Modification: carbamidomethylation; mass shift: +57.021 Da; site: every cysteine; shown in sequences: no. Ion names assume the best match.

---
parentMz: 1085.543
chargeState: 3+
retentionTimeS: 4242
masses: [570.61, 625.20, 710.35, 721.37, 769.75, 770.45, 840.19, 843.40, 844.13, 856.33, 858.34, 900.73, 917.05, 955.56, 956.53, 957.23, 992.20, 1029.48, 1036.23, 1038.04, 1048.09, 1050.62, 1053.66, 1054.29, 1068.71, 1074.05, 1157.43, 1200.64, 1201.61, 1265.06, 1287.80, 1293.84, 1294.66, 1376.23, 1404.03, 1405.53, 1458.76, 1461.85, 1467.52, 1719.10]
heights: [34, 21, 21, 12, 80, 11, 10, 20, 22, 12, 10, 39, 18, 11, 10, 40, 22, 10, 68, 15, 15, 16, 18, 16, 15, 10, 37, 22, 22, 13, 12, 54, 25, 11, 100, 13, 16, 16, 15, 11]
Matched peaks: y11^2 (570.61); b7-17 (710.35); y15^2 (769.75); y16^2 or y24^3 (843.40); b8 (856.33); y26^3 (917.05); y19^2 (992.20); y10-18 (1050.62); b10-18 (1054.29); y10 (1068.71); a11 (1157.43); y23^2 (1200.64); y24^2 (1265.06)
Assignment: YGNDGYGESEISAINFPATEAPVLNSGLRGR
How sure: fairly high, 90%
Modifications: none; Molecular formula: C141H216N40O49; Calculated monoisotopic mass: 3253.5640 Da; Cleavages seen: 7 of 30; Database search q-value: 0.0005; Residues the ladder does not order: Y1-G5, Y6-G7, S9-S12, A13-F16, P17-E20, P22-R31

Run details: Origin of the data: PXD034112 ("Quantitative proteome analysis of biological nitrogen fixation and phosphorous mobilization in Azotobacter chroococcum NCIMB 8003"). Cells washed in phosphate buffer, sonicated, proteins precipitated with 2D Clean-Up kit, resuspended in urea buffer; label-free LC-MS/MS on Orbitrap Fusion. Proteins were digested with trypsin. MS2 spectra: CID, acquired on Orbitrap Fusion. MS2 resolution: low (0.5 m/z tolerance).